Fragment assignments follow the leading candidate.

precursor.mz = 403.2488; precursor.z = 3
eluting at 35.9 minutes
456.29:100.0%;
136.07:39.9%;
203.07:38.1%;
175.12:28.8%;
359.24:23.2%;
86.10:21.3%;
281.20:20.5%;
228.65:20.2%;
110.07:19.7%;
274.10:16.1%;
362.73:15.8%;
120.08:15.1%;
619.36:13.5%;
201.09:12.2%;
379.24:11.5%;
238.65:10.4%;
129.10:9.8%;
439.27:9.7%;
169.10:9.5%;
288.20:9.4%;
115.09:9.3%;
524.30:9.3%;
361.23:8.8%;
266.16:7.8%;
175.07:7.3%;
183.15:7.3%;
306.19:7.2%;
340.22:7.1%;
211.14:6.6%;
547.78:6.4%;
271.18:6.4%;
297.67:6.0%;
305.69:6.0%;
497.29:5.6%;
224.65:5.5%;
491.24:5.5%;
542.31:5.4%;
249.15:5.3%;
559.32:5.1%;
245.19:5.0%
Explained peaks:
  86.10 immonium L/I
  110.07 immonium H
  136.07 immonium Y
  169.10 int. PA
  175.12 y1
  183.15 int. IP-CO
  211.14 int. IP
  228.65 y4++
  238.65 b4++
  266.16 b2
  271.18 y2-NH3
  288.20 y2
  359.24 y3
  361.23 b3-H2O
  379.24 b3
  439.27 y4-NH3
  456.29 y4
  619.36 y5
Putative peptide: HKIPLYPAIR 99%
Modifications: none
Monoisotopic mass: 1206.7237 Da
Intensity explained: 61%
Source protein: Ser/Thr phosphatase family protein (TGME49_297650, S8GJY7)
Position in protein: 531-540
Residues whose order the peaks leave open: H1-K2

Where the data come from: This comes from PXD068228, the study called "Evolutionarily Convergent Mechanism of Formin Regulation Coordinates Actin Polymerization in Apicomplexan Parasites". Sample origin: Toxoplasma gondii ME49. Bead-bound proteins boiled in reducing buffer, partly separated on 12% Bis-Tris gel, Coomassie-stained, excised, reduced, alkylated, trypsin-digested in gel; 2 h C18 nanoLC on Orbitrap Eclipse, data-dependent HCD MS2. The sample: strain: ME49; extract: in-gel tryptic digest. Protein cleavage by trypsin. Instrument | Orbitrap Eclipse.